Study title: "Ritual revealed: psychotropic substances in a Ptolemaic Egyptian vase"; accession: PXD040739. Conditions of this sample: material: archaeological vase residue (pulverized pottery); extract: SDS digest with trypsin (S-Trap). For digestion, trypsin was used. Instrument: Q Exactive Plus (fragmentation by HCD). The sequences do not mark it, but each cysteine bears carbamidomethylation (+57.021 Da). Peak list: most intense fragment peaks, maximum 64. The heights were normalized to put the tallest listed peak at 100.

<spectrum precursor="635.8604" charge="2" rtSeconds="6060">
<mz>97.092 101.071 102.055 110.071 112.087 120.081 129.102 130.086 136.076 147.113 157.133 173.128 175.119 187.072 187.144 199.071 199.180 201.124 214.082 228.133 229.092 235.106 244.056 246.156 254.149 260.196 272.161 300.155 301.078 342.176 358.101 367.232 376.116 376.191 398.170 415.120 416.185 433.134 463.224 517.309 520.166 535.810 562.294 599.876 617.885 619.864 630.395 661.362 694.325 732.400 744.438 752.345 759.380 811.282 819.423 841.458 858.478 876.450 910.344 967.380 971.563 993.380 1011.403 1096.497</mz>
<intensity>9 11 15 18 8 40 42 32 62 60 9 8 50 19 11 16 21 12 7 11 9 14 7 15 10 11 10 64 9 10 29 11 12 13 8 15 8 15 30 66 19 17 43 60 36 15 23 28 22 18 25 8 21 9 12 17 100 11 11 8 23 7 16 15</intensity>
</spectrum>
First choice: ADLINNLGTIAR (prob. 99%)
PTMs: none
Calculated mass: 1269.7041 Da
Precursor error: +1.7 ppm
Backbone bonds with an ion: 8 of 11
Order taken from the database: A1-D2, G8-I10
Peak annotations: y1 at 175.119 | y2 at 246.156 | y5 at 517.309 | y6 at 630.395 | y7 at 744.438 | y8 at 858.478 | y9 at 971.563 | b2 at 187.072 | b3 at 300.155 | y8-NH3 at 841.458 | a3 at 272.161 | int. INN at 342.176 | Imm-R-NH3 at 112.087